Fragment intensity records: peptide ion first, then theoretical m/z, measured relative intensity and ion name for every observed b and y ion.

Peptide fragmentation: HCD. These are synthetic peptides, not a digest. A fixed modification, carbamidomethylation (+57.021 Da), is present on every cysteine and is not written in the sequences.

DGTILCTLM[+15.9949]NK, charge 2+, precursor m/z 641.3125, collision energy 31
(147.113 19.8) <y(1)>; (261.156 17.8) <y(2)>; (274.103 77.0) <b(3)>; (387.187 26.2) <b(4)>; (408.191 24.0) <y(3)>; (448.222 8.5) <y(7)^2>;
(521.275 15.1) <y(4)>; (622.323 29.6) <y(5)>; (782.354 100.0) <y(6)>; (895.438 97.3) <y(7)>; (1008.522 21.1) <y(8)>

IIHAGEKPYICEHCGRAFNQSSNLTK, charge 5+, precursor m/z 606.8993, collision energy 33
(147.113 100.0) <y(1)>; (227.175 59.2) <b(2)>; (248.160 74.5) <y(2)>; (361.245 15.4) <y(3)>; (364.234 81.7) <b(3)>; (475.287 22.7) <y(4)>;
(492.293 11.4) <b(5)>; (540.595 21.4) <y(14)^3>; (562.320 22.7) <y(5)>; (621.336 29.3) <b(6)>; (636.953 20.0) <y(16)^3>; (649.352 39.6) <y(6)>;
(661.844 36.5) <y(12)^2>; (674.648 36.8) <y(17)^3>; (729.002 42.9) <y(18)^3>; (741.860 68.3) <y(13)^2>; (761.353 81.0) <y(19)^3>; (804.051 21.0) <y(20)^3>;
(810.389 60.8) <y(14)^2>; (847.065 33.3) <y(21)^3>; (852.734 30.6) <b(22)^3>; (874.910 23.0) <y(15)^2>; (889.752 44.6) <y(23)^3>; (890.748 30.0) <b(23)^3>;
(954.926 46.6) <y(16)^2>; (1011.468 27.8) <y(17)^2>; (1141.526 26.7) <y(19)^2>

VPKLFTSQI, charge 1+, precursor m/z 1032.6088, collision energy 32
(197.128 29.4) <b(2)>; (325.223 48.2) <b(3)>; (438.307 100.0) <b(4)>; (585.376 74.2) <b(5)>; (686.424 59.4) <b(6)>; (773.456 36.1) <b(7)>;
(901.514 33.9) <b(8)>; (933.540 61.2) <y(8)>

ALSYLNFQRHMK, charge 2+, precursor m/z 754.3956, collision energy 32
(147.113 26.6) <y(1)>; (185.128 57.4) <b(2)>; (272.160 51.7) <b(3)>; (278.153 29.5) <y(2)>; (415.212 23.9) <y(3)>; (435.224 22.2) <b(4)>;
(480.745 11.6) <y(7)^2>; (537.287 22.5) <y(8)^2>; (547.293 7.4) <b(9)^2>; (548.308 6.6) <b(5)>; (571.313 22.7) <y(4)>; (615.823 27.1) <b(10)^2>;
(618.819 30.9) <y(9)^2>; (662.335 73.0) <y(10)^2>; (681.343 21.3) <b(11)^2>; (699.372 26.0) <y(5)>; (718.877 18.0) <y(11)^2>; (846.440 37.7) <y(6)>;
(960.483 100.0) <y(7)>; (1073.567 66.9) <y(8)>; (1093.579 24.5) <b(9)>; (1230.638 21.6) <b(10)>; (1236.631 20.1) <y(9)>; (1323.663 50.4) <y(10)>;
(1361.678 6.3) <b(11)>

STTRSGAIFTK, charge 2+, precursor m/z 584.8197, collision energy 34
(147.113 43.1) <y(1)>; (189.087 2.6) <b(2)>; (248.160 50.1) <y(2)>; (331.167 3.8) <b(7)^2>; (395.229 21.4) <y(3)>; (446.236 6.2) <b(4)>;
(508.313 2.6) <y(4)>; (511.767 2.9) <b(10)^2>; (590.289 4.0) <b(6)>; (661.326 44.4) <b(7)>; (723.404 6.4) <y(7)>; (774.410 100.0) <b(8)>;
(921.479 72.4) <b(9)>; (980.552 3.5) <y(9)>; (1022.527 23.4) <b(10)>

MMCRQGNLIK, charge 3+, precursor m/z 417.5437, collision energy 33
(147.113 100.0) <y(1)>; (187.144 1.3) <y(3)^2>; (244.166 1.1) <y(4)^2>; (260.197 34.7) <y(2)>; (263.088 4.8) <b(2)>; (290.114 1.1) <b(4)^2>;
(373.281 4.6) <y(3)>; (414.756 5.4) <y(7)^2>; (439.675 3.9) <b(7)^2>; (487.324 2.1) <y(4)>; (494.771 55.0) <y(8)^2>; (496.217 1.6) <b(8)^2>;
(544.345 5.8) <y(5)>; (560.292 82.0) <y(9)^2>; (672.404 2.7) <y(6)>; (764.300 1.9) <b(6)>; (828.505 1.5) <y(7)>; (878.343 12.2) <b(7)>;
(988.536 1.7) <y(8)>

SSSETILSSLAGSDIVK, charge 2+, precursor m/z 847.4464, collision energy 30
(147.113 9.9) <y(1)>; (175.071 4.4) <b(2)>; (246.181 7.4) <y(2)>; (359.265 5.7) <y(3)>; (391.146 5.5) <b(4)>; (474.292 7.5) <y(4)>;
(492.194 13.4) <b(5)>; (561.324 7.1) <y(5)>; (605.278 14.1) <b(6)>; (618.346 34.7) <y(6)>; (689.383 40.8) <y(7)>; (718.362 7.7) <b(7)>;
(802.467 22.0) <y(8)>; (805.394 4.2) <b(8)>; (889.499 43.3) <y(9)>; (976.531 100.0) <y(10)>; (1076.547 1.7) <b(11)>; (1089.615 100.0) <y(11)>;
(1202.699 24.6) <y(12)>; (1303.747 19.3) <y(13)>; (1432.789 1.6) <y(14)>

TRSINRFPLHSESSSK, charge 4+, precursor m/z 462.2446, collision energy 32
(147.113 10.2) <y(1)>; (234.145 7.3) <y(2)>; (243.477 0.6) <b(6)^3>; (258.156 1.2) <b(2)>; (292.500 1.0) <b(7)^3>; (312.645 0.7) <y(6)^2>;
(321.177 4.7) <y(3)>; (345.188 1.2) <b(3)>; (364.712 11.1) <b(6)^2>; (381.175 7.4) <y(7)^2>; (408.209 16.6) <y(4)>; (437.242 12.2) <b(11)^3>;
(437.717 0.5) <y(8)^2>; (438.246 17.6) <b(7)^2>; (480.257 14.8) <b(12)^3>; (486.243 2.6) <y(9)^2>; (486.772 5.9) <b(8)^2>; (509.267 13.1) <b(13)^3>;
(537.251 8.3) <y(5)>; (538.278 5.7) <b(14)^3>; (543.314 100.0) <b(9)^2>; (559.777 1.2) <y(10)^2>; (567.289 4.5) <b(15)^3>; (572.315 1.3) <b(5)>;
(611.844 23.8) <b(10)^2>; (624.284 33.6) <y(6)>; (655.360 3.0) <b(11)^2>; (719.881 5.0) <b(12)^2>; (761.342 3.8) <y(7)>; (763.397 3.4) <b(13)^2>;
(806.913 1.6) <b(14)^2>; (874.427 0.5) <y(8)>

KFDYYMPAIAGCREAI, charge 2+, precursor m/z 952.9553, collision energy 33
(276.171 4.5) <b(2)>; (391.198 11.1) <b(3)>; (529.277 1.4) <y(10)^2>; (554.261 5.9) <b(4)>; (705.335 8.6) <y(6)>; (717.324 6.1) <b(5)>;
(776.372 15.0) <y(7)>; (848.365 9.4) <b(6)>; (889.456 5.6) <y(8)>; (960.493 6.6) <y(9)>; (1016.455 1.0) <b(8)>; (1057.546 100.0) <y(10)>;
(1129.539 1.9) <b(9)>; (1188.586 30.2) <y(11)>; (1351.650 12.6) <y(12)>; (1514.713 3.7) <y(13)>; (1629.740 0.9) <y(14)>

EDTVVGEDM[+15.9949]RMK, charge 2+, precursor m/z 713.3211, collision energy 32
(147.113 2.3) <y(1)>; (245.077 13.0) <b(2)>; (346.124 47.5) <b(3)>; (441.694 2.9) <y(7)^2>; (445.193 25.3) <b(4)>; (491.228 15.4) <y(8)^2>;
(540.762 4.4) <y(9)^2>; (544.261 3.7) <b(5)>; (581.290 20.1) <y(4)>; (591.286 21.5) <y(10)^2>; (648.800 2.4) <y(11)^2>; (696.317 13.9) <y(5)>;
(825.359 8.0) <y(6)>; (882.381 100.0) <y(7)>; (981.449 62.9) <y(8)>; (1080.518 9.6) <y(9)>

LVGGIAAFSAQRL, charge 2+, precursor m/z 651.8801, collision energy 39
(132.102 1.7) <y(1)>; (213.160 67.0) <b(2)>; (270.181 14.0) <b(3)>; (288.203 14.6) <y(2)>; (327.203 35.9) <b(4)>; (361.203 1.0) <y(6)^2>;
(416.262 9.6) <y(3)>; (440.287 1.9) <b(5)>; (487.299 14.8) <y(4)>; (511.324 0.6) <b(6)>; (574.331 35.0) <y(5)>; (721.399 39.8) <y(6)>;
(792.436 46.9) <y(7)>; (863.473 85.4) <y(8)>; (976.557 10.8) <y(9)>; (1015.557 0.3) <b(11)>; (1033.579 11.7) <y(10)>; (1090.600 100.0) <y(11)>;
(1189.669 7.4) <y(12)>

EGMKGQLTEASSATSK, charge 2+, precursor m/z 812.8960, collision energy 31
(147.113 13.9) <y(1)>; (187.071 7.9) <b(2)>; (234.145 38.1) <y(2)>; (318.112 14.9) <b(3)>; (335.193 30.7) <y(3)>; (406.230 7.6) <y(4)>;
(446.207 5.2) <b(4)>; (493.262 18.6) <y(5)>; (503.228 12.7) <b(5)>; (580.294 22.1) <y(6)>; (631.287 19.2) <b(6)>; (651.331 29.0) <y(7)>;
(654.344 51.9) <y(13)^2>; (719.864 7.0) <y(14)^2>; (739.843 4.8) <b(15)^2>; (744.371 7.9) <b(7)>; (748.375 25.5) <y(15)^2>; (780.373 23.5) <y(8)>;
(881.421 53.9) <y(9)>; (994.505 38.2) <y(10)>; (1045.498 4.2) <b(10)>; (1122.564 18.4) <y(11)>; (1179.585 100.0) <y(12)>; (1307.680 5.0) <y(13)>;
(1391.647 4.5) <b(14)>

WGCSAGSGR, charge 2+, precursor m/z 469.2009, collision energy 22
(175.119 2.8) <y(1)>; (232.140 11.8) <y(2)>; (244.108 37.9) <b(2)>; (319.172 10.9) <y(3)>; (347.650 52.8) <y(7)^2>; (376.194 62.6) <y(4)>;
(404.139 44.5) <b(3)>; (447.231 44.0) <y(5)>; (491.171 4.9) <b(4)>; (534.263 85.3) <y(6)>; (562.208 13.9) <b(5)>; (694.294 77.8) <y(7)>;
(751.315 100.0) <y(8)>

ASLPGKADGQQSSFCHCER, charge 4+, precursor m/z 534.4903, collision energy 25
(159.076 3.6) <b(2)>; (175.119 0.7) <y(1)>; (272.160 0.9) <b(3)>; (301.129 0.7) <y(4)^2>; (381.145 0.6) <y(5)^2>; (454.679 1.0) <y(6)^2>;
(464.192 1.3) <y(3)>; (498.195 1.3) <y(7)^2>; (541.711 3.8) <y(8)^2>; (570.576 2.3) <y(14)^3>; (589.583 4.7) <y(15)^3>; (601.251 1.5) <y(4)>;
(605.740 1.6) <y(9)^2>; (611.267 0.7) <b(17)^3>; (621.934 100.0) <y(16)^3>; (659.628 7.6) <y(17)^3>; (687.836 0.4) <b(14)^2>; (688.639 2.6) <y(18)^3>;
(698.280 2.6) <y(11)^2>; (755.794 1.5) <y(12)^2>; (761.282 1.3) <y(5)>; (791.312 4.4) <y(13)^2>; (855.360 0.8) <y(14)^2>; (883.870 1.8) <y(15)^2>;
(908.350 0.8) <y(6)>; (932.397 1.0) <y(16)^2>; (995.382 0.8) <y(7)>; (1082.414 0.5) <y(8)>